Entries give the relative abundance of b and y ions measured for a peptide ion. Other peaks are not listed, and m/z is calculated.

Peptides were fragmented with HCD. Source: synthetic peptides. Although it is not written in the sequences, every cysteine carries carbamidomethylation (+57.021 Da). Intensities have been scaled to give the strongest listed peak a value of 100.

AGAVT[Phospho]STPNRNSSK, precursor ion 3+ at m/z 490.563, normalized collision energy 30
129.066, 87 [b2] | 147.113, 22 [y1] | 200.103, 89 [b3] | 234.145, 8 [y2] |
299.171, 13 [b4] | 321.177, 7 [y3] | 401.712, 61 [y7^2] | 435.220, 6 [y4] |
452.236, 45 [y8^2] | 495.752, 88 [y9^2] | 586.259, 36 [y10^2] | 635.793, 33 [y11^2] |
671.312, 39 [y12^2] | 699.822, 100 [y13^2] | 705.364, 7 [y6] | 802.417, 85 [y7] |
903.464, 17 [y8] | 990.496, 20 [y9]

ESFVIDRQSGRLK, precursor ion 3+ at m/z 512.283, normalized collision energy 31
147.113, 3 [y1] | 217.082, 3 [b2] | 364.150, 2 [b3] | 422.759, 11 [y7^2] |
480.273, 33 [y8^2] | 536.815, 100 [y9^2] | 560.352, 2 [y5] | 586.349, 46 [y10^2] |
659.883, 27 [y11^2] | 703.399, 9 [y12^2]

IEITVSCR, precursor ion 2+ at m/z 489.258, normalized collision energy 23
243.134, 87 [b2] | 335.150, 2 [y2] | 356.218, 12 [b3] | 368.195, 15 [y6^2] |
422.182, 22 [y3] | 432.716, 2 [y7^2] | 457.266, 6 [b4] | 521.250, 22 [y4] |
556.334, 2 [b5] | 622.298, 64 [y5] | 735.382, 100 [y6] | 864.424, 18 [y7]

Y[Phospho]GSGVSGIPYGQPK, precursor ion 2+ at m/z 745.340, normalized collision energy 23
147.113, 2 [y1] | 244.166, 15 [y2] | 301.058, 3 [b2] | 372.224, 1 [y3] |
388.090, 7 [b3] | 429.246, 5 [y4] | 445.112, 4 [b4] | 544.180, 17 [b5] |
592.309, 3 [y5] | 595.314, 3 [y12^2] | 623.825, 1 [y13^2] | 631.212, 3 [b6] |
688.234, 4 [b7] | 689.362, 100 [y6] | 801.318, 28 [b8] | 859.467, 17 [y8] |
946.499, 52 [y9] | 1045.568, 6 [y10] | 1061.434, 2 [b10] | 1102.589, 7 [y11] |
1246.514, 7 [b12]

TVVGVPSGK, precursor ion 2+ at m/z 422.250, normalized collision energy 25
201.123, 45 [b2] | 300.192, 3 [b3] | 322.192, 6 [y7^2] | 357.213, 2 [b4] |
388.219, 29 [y4] | 487.287, 3 [y5] | 544.309, 30 [y6] | 643.377, 100 [y7] |
742.446, 1 [y8]

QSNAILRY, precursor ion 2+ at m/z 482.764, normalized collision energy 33
182.081, 6 [y1] | 216.098, 8 [b2] | 330.141, 2 [b3] | 338.182, 28 [y2] |
392.227, 41 [b7^2] | 401.178, 2 [b4] | 451.266, 100 [y3] | 564.350, 59 [y4] |
635.388, 38 [y5] | 749.430, 46 [y6] | 836.462, 25 [y7]

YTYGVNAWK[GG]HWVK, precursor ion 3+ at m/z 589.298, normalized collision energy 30
147.113, 15 [y1] | 246.181, 6 [y2] | 265.118, 28 [b2] | 432.261, 10 [y3] |
499.272, 4 [y6^2] | 534.791, 4 [y7^2] | 569.319, 10 [y4] | 591.812, 19 [y8^2] |
641.346, 15 [y9^2] | 669.857, 48 [y10^2] | 751.389, 100 [y11^2] | 801.912, 36 [y12^2] |
811.457, 13 [y5] | 997.537, 19 [y6] | 1068.574, 10 [y7] | 1182.617, 14 [y8]

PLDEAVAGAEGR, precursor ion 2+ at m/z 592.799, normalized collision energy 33
175.119, 22 [y1] | 211.144, 22 [b2] | 232.140, 16 [y2] | 326.171, 42 [b3] |
432.220, 5 [y4] | 455.214, 20 [b4] | 489.242, 36 [y5] | 526.251, 23 [b5] |
560.279, 68 [y6] | 625.319, 5 [b6] | 659.347, 52 [y7] | 730.384, 42 [y8] |
859.427, 41 [y9] | 974.454, 100 [y10] | 1087.538, 36 [y11]